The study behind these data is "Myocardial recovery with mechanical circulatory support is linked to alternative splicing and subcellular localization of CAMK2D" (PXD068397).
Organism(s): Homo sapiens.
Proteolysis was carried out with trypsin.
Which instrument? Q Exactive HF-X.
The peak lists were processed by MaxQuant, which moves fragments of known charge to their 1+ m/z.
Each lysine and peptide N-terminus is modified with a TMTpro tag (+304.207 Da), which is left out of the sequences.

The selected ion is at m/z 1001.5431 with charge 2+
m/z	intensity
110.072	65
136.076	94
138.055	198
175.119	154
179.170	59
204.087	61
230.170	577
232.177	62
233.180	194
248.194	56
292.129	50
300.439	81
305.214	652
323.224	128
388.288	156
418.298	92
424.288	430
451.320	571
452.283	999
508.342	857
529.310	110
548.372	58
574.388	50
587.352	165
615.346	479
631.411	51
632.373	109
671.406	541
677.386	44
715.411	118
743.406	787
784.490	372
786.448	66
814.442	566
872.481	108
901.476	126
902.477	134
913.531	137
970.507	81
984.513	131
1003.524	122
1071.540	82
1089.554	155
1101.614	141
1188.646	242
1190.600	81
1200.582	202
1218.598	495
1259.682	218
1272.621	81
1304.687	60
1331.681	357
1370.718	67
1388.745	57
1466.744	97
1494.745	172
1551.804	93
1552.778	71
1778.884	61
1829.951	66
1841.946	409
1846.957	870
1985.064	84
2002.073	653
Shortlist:
* FYQASTSELYGK, probability 0.99
PTMs: only the fixed ones
Calculated mass: 2001.0704 Da
Mass error: +0.6 ppm
Share of listed intensity explained: 70%
Protein: GDP-mannose 4,6 dehydratase (GMDS, O60547)
Protein's organism: Homo sapiens
Neutral mass: 2001.072 Da
Peaks accounted for: immonium Y (136.076), int YQ (292.129), whole tag (305.214), a1 (424.288), y1 (451.320), b1 (452.283), y2 (508.342), a2 (587.352), b2 (615.346), y3 (671.406), a3 (715.411), b3 (743.406), y4 (784.490), a4 (786.448), b4 (814.442), b5 (901.476), b5 isotope (902.477), y5 (913.531), b6-H2O (984.513), b7-H2O (1071.540), b7 (1089.554), y7 (1101.614), y8 (1188.646), a8 (1190.600), b8-H2O (1200.582), b8 (1218.598), y9 (1259.682), b9 (1331.681), y10-NH3 (1370.718), a10 (1466.744), b10 (1494.745), parent (2002.073)